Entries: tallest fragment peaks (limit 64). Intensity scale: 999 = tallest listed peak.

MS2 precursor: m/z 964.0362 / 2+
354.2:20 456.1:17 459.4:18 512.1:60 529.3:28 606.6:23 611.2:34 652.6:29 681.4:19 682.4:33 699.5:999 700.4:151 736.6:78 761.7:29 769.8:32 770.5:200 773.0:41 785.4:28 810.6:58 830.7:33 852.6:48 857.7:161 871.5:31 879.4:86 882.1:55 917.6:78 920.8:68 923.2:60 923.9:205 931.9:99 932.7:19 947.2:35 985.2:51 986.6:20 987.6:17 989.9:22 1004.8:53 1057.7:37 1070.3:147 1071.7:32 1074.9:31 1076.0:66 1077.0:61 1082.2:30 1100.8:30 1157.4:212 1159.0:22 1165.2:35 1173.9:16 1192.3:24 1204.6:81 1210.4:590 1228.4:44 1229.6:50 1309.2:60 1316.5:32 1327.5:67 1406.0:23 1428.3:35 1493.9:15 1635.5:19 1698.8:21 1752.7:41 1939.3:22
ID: VVLAEVIQAFSAPE[Methyl]NAVR
Reliability: fairly high, 85%
Alternatives: other [very low, 15%]
Molecular formula: C87H143N23O26 | Error: +0.2 ppm | Organism: Homo sapiens
Assigned peaks: 699.5 [y6], 1157.4 [b11], 923.9 [b9], 770.5 [y7], 857.7 [y8], 700.4 [y6 M+1], 1004.8 [y9], 852.6 [b8], 773.0 [y14++], 1057.7 [y10-H2O], 682.4 [y6-NH3], 986.6 [y9-H2O], 681.4 [y6-H2O], 459.4 [y4]

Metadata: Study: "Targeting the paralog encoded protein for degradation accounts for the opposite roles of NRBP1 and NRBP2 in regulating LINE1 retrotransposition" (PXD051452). The analysed material came from Homo sapiens. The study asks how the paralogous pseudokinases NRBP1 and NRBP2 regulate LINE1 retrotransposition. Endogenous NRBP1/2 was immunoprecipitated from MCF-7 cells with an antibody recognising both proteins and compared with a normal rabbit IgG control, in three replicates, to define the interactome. The digestion used trypsin. Expect fragment mass errors of up to 0.5 m/z.